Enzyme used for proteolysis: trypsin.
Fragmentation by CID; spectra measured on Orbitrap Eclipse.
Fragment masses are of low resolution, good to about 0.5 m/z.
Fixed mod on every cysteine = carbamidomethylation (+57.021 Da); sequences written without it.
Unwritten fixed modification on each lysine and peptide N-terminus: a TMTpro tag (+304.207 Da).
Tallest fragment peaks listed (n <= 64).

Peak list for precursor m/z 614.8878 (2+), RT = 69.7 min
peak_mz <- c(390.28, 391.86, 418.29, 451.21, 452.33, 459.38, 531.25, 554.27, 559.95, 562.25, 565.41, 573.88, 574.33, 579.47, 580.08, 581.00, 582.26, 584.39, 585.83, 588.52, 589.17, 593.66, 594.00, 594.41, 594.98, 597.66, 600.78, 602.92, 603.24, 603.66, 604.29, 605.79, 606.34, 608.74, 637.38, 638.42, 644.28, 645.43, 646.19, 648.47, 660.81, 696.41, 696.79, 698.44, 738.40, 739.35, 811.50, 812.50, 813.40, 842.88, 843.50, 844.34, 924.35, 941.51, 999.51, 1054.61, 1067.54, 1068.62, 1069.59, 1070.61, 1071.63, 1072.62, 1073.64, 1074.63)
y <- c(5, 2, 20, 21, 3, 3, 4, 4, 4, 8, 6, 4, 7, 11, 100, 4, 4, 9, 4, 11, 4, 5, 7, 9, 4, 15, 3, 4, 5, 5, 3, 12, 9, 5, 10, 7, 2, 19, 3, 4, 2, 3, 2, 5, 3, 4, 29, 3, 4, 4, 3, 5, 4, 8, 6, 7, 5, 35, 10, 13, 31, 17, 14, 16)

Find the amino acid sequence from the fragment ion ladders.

With a charge of 2+, the precursor at m/z 614.8878 amounts to 1227.761 Da as a neutral molecule.

y ladder from the C-terminus, baseline water + proton = 19.018:
y ion 584.39: +565.37 = an unresolved gap
y ion 698.44: +114.05 = N
y ion 811.50: +113.06 = L/I
Step from the final y ion to the whole peptide (MH+): 417.27 = L/I with the terminal +304.21

b-ion series, N-terminus onward, starting at 1.007 (a proton):
b1 418.29: +417.28 = L/I with the terminal +304.21
b3 645.43: +227.14 = a gap (could be A + R, or L/I + N, or Q + V, in either order)
b ion 941.51: +296.08 = an unresolved gap
b ion 1054.61: +113.10 = L/I
Gap from the last b ion to MH+ - H2O: 156.15 = R

Result: LLN(296.08 Da)LR, incomplete where a mass is shown. Each L may be isoleucine.

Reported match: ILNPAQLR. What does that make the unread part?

PAQ accounts for the 296.08 gap (calc. 296.148).
Whole peptide: calculated 1227.762 Da, measured 1227.761.

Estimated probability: 0.99
Assignments: {"y5": 584.39, "y6 +N": 698.44, "y7 +L": 811.50, "b1 +I": 418.29, "b3 +LN": 645.43, "b6 +PAQ": 941.51, "b7 +L": 1054.61, "a1": 390.28, "precursor-H2O++": 605.79, "y7 M+1": 812.50}